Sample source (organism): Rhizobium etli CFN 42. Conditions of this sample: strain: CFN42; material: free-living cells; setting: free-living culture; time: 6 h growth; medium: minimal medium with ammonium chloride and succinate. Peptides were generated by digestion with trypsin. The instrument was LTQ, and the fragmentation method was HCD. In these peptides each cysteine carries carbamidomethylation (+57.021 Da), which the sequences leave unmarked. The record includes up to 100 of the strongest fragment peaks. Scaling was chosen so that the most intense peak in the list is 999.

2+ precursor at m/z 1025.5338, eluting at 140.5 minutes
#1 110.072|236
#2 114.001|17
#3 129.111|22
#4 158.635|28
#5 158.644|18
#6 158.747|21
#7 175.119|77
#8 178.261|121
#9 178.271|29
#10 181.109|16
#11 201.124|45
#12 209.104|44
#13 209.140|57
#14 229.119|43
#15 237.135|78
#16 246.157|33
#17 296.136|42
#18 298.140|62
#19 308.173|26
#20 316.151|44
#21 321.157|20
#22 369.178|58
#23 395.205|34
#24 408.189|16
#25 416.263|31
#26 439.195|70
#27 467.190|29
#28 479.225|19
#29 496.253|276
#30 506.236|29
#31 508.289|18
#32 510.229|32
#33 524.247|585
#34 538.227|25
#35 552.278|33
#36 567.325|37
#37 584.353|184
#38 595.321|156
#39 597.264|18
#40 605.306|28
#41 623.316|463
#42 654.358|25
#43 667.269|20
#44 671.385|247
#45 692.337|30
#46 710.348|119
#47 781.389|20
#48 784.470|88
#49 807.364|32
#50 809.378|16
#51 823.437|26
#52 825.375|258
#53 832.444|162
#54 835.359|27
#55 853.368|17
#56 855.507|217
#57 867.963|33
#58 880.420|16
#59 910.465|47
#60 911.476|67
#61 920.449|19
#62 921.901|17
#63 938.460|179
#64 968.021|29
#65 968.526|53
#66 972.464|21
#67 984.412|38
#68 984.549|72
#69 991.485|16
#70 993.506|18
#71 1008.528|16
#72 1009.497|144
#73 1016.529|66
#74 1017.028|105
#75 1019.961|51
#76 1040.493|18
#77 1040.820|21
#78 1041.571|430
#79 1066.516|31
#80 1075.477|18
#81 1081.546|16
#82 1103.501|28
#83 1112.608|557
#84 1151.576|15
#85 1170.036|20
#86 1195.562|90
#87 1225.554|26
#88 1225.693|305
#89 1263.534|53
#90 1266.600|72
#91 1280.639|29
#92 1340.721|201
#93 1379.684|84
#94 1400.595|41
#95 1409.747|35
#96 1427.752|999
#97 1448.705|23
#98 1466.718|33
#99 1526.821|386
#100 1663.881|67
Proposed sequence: DLSAHVSDIAGEAISPAGLAR
Chance of being right: 0.99
Modifications: none
Chemical formula: C87H144N26O31
Theoretical neutral mass: 2049.0491 Da
Backbone bonds with an ion: 18 of 20
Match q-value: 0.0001
From protein: Probable bifunctional 2-hydroxyhepta-2,4-diene-1,7-dioate isomerase/5-carboxymethyl-2-oxo-hex-3-ene-1, 7-dioatedecarboxylase (RHE_CH00016, Q2KE87)
Organism: Rhizobium etli
Observed mass: 2049.053 Da
Residues the ladder does not order: P16-A17, G18-L19
Fragment annotation: y15 (1427.752), b5 (524.247), y12 (1112.608), b6 (623.316), y11 (1041.571), y16 (1526.821), y13 (1225.693), a5 (496.253), b8 (825.375), y7 (671.385), imm(H) (110.072), y9 (855.507), y14 (1340.721), y6 (584.353), b9 (938.460), y17++ (832.444), a6 (595.321), b10 (1009.497), b7 (710.348), precursor-NH3++ (1017.028), b12 (1195.562), y8 (784.470), b14 (1379.684), internal HV (237.135), y1 (175.119), y10 (984.549), b13 (1266.600), internal HVSD (439.195), y19++ (911.476), y17 (1663.881), precursor-H2O++ (1016.529), b3-H2O (298.140), b4-H2O (369.178), internal HV-CO (209.140), y20++ 13C (968.526), a9 (910.465), a2 (201.124), b3 (316.151), internal AH (209.104), b2 (229.119), internal SAH (296.136), y6-NH3 (567.325), y15-H2O (1409.747), internal SAHV (395.205), b15 (1466.718), y18++ (867.963), y2 (246.157), b8-H2O (807.364), y4 (416.263), b11 (1066.516), b7-H2O (692.337), y20++ (968.021), b5-H2O (506.236), b6-H2O (605.306), y17-H2O++ (823.437), internal AHV (308.173), y7-NH3 (654.358), b15-H2O (1448.705), b9-H2O (920.449), internal AH-CO (181.109), b10-H2O (991.485)
Likely also present: AEEHAESVMPGFTHLQTAQPVTFGHHCMAYVEMFGR (4+, m/z 1026.47): b4 (467.190), b5 (538.227), b6 (667.269), b8 (853.368), y8 (972.464), b9 (984.412), y9 (1103.501), y10 (1263.534), y11 (1400.595)